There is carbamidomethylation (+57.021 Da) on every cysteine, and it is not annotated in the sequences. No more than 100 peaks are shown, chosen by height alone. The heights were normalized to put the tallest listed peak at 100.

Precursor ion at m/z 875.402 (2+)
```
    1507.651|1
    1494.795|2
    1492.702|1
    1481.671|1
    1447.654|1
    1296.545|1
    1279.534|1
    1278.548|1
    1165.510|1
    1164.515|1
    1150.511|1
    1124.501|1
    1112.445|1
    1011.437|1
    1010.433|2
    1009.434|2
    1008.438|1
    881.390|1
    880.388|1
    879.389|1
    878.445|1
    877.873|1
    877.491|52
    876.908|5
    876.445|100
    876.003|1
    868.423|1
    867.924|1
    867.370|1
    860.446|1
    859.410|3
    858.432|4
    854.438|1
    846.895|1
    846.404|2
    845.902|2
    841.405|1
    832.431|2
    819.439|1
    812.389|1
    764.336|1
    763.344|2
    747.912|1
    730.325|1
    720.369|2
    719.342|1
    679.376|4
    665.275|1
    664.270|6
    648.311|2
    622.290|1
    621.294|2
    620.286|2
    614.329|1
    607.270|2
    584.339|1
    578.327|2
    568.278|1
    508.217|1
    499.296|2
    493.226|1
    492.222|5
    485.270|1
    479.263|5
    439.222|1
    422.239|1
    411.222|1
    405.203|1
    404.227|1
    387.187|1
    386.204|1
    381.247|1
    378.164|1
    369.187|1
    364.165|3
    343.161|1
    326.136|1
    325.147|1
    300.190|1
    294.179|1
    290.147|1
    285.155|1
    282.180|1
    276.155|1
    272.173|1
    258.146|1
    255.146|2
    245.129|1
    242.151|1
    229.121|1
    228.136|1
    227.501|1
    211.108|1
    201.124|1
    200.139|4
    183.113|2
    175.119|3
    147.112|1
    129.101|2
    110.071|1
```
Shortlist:
1) QVDLER(+0.98)ECVSQEEK (prob. 80%)
2) QVDLERECVSQEEK via the M+1 peak (prob. 5%)
Source protein: Periplakin (PPL, F1N2K8) | Location: 1434-1447 | Observed mass: 1748.789 Da
What each peak is, assuming the first:
ion	m/z
y(1)-H2O	129.101
y(1)	147.112
a(2)	200.139
b(2)-NH3	211.108
b(2)	228.136
y(2)-H2O	258.146
y(2)	276.155
b(3)-H2O	325.147
b(3)-NH3	326.136
b(3)	343.161
y(3)-H2O	387.187
y(3)	405.203
b(4)-NH3	439.222
y(5)	620.286
y(7)	879.389
y(7) isotope	880.388
y(7) 2nd isotope	881.390
y(8)	1008.438
y(9)	1165.510

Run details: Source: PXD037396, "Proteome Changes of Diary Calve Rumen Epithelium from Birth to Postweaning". Source species: Bos taurus. Sample details: strain: Holstein; material: rumen epithelium. Digestion: trypsin. Run on Q Exactive HF, fragmented with HCD.